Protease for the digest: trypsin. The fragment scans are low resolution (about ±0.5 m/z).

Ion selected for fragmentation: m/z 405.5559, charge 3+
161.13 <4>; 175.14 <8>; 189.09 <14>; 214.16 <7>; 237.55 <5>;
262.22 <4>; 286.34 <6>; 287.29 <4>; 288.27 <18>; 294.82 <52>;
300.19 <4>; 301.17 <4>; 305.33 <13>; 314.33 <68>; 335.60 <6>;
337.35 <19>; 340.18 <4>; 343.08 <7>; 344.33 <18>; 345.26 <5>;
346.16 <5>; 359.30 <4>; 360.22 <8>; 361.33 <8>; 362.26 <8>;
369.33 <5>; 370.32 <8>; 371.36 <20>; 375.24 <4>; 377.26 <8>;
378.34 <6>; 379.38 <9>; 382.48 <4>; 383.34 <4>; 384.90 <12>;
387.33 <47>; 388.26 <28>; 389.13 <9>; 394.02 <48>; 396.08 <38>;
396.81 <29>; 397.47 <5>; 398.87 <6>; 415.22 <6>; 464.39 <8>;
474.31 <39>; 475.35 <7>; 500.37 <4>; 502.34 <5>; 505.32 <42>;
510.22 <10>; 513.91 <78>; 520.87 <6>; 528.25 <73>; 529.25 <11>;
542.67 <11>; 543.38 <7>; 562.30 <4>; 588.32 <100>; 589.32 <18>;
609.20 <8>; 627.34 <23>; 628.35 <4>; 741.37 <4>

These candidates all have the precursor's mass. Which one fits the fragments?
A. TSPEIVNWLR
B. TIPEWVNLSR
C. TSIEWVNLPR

A fits best. Count of matched b and y ions: 14 for A, 8 for B and 4 for C.

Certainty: 99%
Assigned peaks: 161.13 a2; 175.14 y1; 189.09 b2; 288.27 y2; 294.82 y4++; 305.33 b6-H2O++; 314.33 b6++; 344.33 y5++; 362.26 b7-H2O++; 371.36 b7++; 415.22 b4; 464.39 b8++; 474.31 y3; 475.35 y3 13C; 510.22 b5-H2O; 513.91 y8++; 520.87 b9++; 528.25 b5; 529.25 b5 13C; 588.32 y4; 589.32 y4 13C; 627.34 b6; 628.35 b6 13C; 741.37 b7